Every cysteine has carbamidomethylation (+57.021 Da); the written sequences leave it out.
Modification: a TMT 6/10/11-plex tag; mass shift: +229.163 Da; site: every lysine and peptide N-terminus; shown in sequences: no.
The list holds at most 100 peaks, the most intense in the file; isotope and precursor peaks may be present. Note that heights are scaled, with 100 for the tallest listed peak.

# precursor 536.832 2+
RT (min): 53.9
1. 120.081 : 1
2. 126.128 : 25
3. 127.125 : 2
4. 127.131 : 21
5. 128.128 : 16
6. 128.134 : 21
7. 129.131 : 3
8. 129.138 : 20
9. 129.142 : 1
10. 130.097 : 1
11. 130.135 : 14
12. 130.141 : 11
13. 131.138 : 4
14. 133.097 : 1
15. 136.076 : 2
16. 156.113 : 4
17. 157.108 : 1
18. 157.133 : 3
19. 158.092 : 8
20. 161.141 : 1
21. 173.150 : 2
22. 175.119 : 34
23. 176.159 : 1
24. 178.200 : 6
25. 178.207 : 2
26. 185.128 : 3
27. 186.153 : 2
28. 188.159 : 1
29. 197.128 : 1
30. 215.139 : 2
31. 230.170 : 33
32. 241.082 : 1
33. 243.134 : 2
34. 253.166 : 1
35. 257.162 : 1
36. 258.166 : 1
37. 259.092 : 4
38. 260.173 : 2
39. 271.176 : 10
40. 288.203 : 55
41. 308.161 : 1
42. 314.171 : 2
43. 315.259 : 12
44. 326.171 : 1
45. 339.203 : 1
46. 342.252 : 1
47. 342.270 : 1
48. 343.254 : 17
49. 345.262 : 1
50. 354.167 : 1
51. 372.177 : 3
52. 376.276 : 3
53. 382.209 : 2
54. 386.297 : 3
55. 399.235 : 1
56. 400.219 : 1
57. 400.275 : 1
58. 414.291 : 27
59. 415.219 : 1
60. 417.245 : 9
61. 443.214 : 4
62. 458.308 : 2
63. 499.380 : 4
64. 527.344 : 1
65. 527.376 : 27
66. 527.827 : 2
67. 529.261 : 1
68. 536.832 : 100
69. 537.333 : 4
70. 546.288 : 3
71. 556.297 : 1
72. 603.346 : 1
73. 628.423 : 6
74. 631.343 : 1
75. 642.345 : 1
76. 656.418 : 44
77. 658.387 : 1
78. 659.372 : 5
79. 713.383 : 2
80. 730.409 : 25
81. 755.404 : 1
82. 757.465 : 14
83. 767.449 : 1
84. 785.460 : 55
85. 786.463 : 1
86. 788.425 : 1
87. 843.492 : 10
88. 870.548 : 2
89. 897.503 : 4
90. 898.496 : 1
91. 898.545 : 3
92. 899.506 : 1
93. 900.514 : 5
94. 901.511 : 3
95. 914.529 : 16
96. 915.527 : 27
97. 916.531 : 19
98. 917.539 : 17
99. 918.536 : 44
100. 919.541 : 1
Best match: IAIEEIR [90%]; alternatively LALEELR [10%]
The I/L forms fit the peaks equally well.
Modifications: only the fixed ones
Molecular formula: C45[13C]4H86N11[15N]O14
Calculated mass: 1071.6491 Da
Matched intensity: 77%
Backbone bonds with an ion: 6 of 6
Order taken from the database: none
Interpreted peaks (top candidate): reporter at 126.128; reporter at 127.125; reporter at 127.131; reporter at 128.128; reporter at 128.134; reporter at 129.131; reporter at 129.138; reporter at 129.142; reporter at 130.135; reporter at 130.141; reporter at 131.138; y(1)-H2O at 157.108; AI-CO internal at 157.133; y(1)-NH3 at 158.092; y(1) at 175.119; AI internal at 185.128; IE-CO internal at 215.139; whole tag at 230.170; EE-H2O internal at 241.082; IE internal at 243.134; EE internal at 259.092; y(2)-NH3 at 271.176; y(2) at 288.203; AIE internal at 314.171; a(1) at 315.259; b(1) at 343.254; IEE-H2O internal at 354.167; IEE internal at 372.177; a(2) at 386.297; y(3)-H2O at 399.235; y(3)-NH3 at 400.219; b(2) at 414.291; y(3) at 417.245; AIEE internal at 443.214; a(3) at 499.380; b(3) at 527.376; p-H2O++ at 527.827; y(4)-NH3 at 529.261; p++ at 536.832; p++ iso1 at 537.333; y(4) at 546.288; a(4) at 628.423; y(5)-NH3 at 642.345; b(4) at 656.418; y(5) at 659.372; y(6)-NH3 at 713.383; y(6) at 730.409; a(5) at 757.465; b(5)-H2O at 767.449; b(5) at 785.460; b(5) iso1 at 786.463; a(6) at 870.548; b(6) at 898.545

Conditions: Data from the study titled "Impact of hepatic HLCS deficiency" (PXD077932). The sample was obtained from Mus musculus. Conditions of this sample: run type: fraction series; material: liver; genotype: Hlcs floxed; time: 24 h fasted; tmt mix: eGFP-injected control and iCre-injected Hlcs liver knockout; fraction: 14. Proteins were cut into peptides with trypsin. Acquisition details: instrument Orbitrap Fusion Lumos, fragmentation HCD.